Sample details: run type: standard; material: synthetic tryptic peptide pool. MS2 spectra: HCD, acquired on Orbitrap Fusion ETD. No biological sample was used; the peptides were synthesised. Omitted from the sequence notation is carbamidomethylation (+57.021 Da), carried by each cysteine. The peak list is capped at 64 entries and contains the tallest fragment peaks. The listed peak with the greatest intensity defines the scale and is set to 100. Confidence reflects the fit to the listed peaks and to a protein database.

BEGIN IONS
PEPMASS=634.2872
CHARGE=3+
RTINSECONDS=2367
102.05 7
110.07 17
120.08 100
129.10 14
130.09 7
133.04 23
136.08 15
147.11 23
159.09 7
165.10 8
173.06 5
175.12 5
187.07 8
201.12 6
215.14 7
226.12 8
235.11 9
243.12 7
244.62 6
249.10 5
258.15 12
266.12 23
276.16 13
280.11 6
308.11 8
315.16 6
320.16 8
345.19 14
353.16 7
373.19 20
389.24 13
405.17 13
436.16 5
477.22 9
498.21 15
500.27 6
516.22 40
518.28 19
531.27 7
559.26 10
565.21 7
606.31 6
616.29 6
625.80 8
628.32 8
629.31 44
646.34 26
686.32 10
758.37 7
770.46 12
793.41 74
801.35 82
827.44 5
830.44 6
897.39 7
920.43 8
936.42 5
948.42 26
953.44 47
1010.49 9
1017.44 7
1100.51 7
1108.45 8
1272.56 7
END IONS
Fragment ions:
ion	m/z
y1	147.11
y2	276.16
y3	389.24
y4	518.28
y5	646.34
y6	793.41
y7	953.44
y7++	477.22
y8	1100.51
y10	1272.56
b4	516.22
b5	629.31
b5++	315.16
b6	686.32
b7	801.35
b8	948.42
b9	1108.45
y1-H2O	129.10
y1-NH3	130.09
y2-H2O	258.15
y4-H2O	500.27
y5-H2O	628.32
y7-NH3	936.42
b4-H2O	498.21
a8	920.43
int. GD	173.06
int. FC-CO	280.11
int. FC	308.11
int. FQE	405.17
int. CFQ	436.16
int. CFQE	565.21
E immonium	102.05
H immonium	110.07
F immonium	120.08
C(cam) immonium	133.04
Y immonium	136.08
Call: QSYHIGDFCFQEIEK
Confidence: 99%
Elemental formula: C85H121N21O27S
Error: -3.4 ppm
Intensity explained: 76%
Cleavages seen: 11 of 14
Neutral mass: 1899.840 Da
Cleavage: one end was not made by the enzyme
Order taken from the database: Q1-H4